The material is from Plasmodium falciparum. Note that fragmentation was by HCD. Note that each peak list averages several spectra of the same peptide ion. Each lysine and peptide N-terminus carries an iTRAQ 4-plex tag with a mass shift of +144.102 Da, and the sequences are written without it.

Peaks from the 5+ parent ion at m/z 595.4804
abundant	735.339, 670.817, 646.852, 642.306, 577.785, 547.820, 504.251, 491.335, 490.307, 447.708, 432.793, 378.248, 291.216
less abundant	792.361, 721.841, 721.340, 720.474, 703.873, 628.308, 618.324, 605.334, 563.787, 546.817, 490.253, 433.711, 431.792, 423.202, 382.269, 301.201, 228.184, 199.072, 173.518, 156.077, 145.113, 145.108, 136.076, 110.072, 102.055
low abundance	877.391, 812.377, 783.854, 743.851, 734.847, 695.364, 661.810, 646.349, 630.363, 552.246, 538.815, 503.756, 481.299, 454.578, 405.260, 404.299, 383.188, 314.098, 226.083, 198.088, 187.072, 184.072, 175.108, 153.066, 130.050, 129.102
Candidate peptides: {"YDEGREIFEGENT(ph)DDDTKLSK": "favoured, 80%", "YDEGREIFEGENTDDDT(ph)KLSK": "outside chance, 15%"}
Localization is not certain.
Fragment assignments for the first candidate: 432.793: y5²⁺, 378.248: y2, 291.216: y1, 670.817: b10²⁺, 577.785: b8²⁺, 547.820: y7²⁺, 490.307: y6²⁺, 642.306: b9²⁺, 504.251: b7²⁺, 447.708: b6²⁺, 735.339: b11²⁺, 646.852: y9-H3PO4²⁺, 491.335: y3, 605.334: y8²⁺, 102.055: imm(E), 145.108: cleaved tag, 136.076: imm(Y), 382.269: y4²⁺, 792.361: b12²⁺, 423.202: b2, 703.873: y10-H3PO4²⁺, 538.815: y7-H2O²⁺, 552.246: b3, 661.810: b10-H2O²⁺, 187.072: internal EG, 877.391: b6-NH3, 383.188: b5²⁺, 783.854: b12-NH3²⁺, 743.851: y10-H2O²⁺, 481.299: y6-H2O²⁺